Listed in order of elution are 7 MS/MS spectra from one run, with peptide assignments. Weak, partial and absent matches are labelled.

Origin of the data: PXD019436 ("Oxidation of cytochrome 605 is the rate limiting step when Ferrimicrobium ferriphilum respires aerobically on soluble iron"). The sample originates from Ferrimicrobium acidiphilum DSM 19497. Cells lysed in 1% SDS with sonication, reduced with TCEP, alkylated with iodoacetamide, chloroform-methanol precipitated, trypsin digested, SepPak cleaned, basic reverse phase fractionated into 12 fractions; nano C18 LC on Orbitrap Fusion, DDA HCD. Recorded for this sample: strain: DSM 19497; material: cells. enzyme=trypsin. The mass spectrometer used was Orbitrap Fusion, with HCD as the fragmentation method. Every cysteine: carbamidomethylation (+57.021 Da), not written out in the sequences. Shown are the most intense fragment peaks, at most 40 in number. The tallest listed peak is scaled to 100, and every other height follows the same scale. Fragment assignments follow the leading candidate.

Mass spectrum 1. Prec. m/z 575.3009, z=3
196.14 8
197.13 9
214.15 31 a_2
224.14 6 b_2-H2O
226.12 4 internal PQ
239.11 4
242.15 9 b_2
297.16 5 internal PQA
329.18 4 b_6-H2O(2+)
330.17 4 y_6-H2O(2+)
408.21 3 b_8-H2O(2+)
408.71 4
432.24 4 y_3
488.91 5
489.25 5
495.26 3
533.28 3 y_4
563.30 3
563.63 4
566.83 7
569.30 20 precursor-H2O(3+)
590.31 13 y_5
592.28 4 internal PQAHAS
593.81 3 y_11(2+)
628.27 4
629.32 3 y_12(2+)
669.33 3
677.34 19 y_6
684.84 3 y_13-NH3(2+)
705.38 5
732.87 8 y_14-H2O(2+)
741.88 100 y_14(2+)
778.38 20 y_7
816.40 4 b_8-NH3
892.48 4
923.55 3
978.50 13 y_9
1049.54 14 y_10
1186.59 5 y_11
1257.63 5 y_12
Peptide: QIPQAHASLTSGTWAR 99%

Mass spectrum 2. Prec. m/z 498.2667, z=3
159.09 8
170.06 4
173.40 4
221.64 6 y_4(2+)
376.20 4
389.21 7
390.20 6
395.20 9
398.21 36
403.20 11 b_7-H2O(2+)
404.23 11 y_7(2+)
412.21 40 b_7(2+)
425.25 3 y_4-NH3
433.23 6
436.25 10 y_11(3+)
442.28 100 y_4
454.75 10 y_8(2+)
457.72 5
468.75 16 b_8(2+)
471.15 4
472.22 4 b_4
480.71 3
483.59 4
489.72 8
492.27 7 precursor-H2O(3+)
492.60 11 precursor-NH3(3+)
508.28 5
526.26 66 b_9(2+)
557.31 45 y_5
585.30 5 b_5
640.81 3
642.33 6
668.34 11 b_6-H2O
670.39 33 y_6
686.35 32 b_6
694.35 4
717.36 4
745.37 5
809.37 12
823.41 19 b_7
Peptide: ADRELTHLDPLGR 99%

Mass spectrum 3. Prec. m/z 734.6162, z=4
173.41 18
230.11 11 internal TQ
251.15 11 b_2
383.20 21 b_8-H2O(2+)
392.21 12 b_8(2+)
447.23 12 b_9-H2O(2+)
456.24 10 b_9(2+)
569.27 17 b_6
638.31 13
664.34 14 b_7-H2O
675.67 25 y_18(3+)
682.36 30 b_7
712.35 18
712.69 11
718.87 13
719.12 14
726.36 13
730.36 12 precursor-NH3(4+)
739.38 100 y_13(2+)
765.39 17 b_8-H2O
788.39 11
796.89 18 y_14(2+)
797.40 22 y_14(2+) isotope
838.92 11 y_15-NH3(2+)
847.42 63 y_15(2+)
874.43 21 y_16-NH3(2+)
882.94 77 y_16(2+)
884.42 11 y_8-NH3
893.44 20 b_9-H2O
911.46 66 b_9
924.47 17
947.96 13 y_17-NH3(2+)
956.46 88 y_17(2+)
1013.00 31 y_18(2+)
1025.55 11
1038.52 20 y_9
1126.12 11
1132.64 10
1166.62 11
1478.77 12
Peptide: IHSSGSITQIM(+15.99)ATDPTLQHLLSSGHCK 90%

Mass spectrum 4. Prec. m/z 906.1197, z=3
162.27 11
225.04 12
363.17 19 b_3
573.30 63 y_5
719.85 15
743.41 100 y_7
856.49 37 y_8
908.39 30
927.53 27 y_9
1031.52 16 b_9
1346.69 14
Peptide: AYQLQEQGLDTVEANEALGLPVDSR 90%

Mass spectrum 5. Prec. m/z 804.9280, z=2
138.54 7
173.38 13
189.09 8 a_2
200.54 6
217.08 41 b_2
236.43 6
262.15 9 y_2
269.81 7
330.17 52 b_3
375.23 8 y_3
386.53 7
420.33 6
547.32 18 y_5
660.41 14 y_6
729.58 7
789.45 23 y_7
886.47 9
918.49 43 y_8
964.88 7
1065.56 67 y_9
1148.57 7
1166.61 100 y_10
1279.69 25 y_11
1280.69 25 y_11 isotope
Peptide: SELLTFEEITAISR 99%

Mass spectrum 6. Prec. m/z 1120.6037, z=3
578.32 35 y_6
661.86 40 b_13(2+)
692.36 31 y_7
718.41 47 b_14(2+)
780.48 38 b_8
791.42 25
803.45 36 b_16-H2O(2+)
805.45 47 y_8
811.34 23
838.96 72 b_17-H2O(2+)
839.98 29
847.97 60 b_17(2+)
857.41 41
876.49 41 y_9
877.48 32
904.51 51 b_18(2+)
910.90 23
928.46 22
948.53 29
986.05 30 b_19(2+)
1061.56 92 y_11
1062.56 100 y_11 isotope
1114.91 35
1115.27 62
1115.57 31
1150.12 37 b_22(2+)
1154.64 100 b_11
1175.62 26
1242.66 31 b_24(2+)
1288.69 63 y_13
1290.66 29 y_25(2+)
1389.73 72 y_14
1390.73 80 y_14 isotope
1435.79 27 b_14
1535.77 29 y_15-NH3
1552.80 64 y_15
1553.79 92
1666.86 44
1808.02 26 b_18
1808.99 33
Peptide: LIARPAGTPNYPALSTAIYTNINAALNGSTSVK 90%

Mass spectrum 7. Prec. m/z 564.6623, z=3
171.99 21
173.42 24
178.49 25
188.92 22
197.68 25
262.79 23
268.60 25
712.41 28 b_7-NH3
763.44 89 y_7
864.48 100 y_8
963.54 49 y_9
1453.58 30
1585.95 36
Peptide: FGNLIAIVTGDFLLAK 60%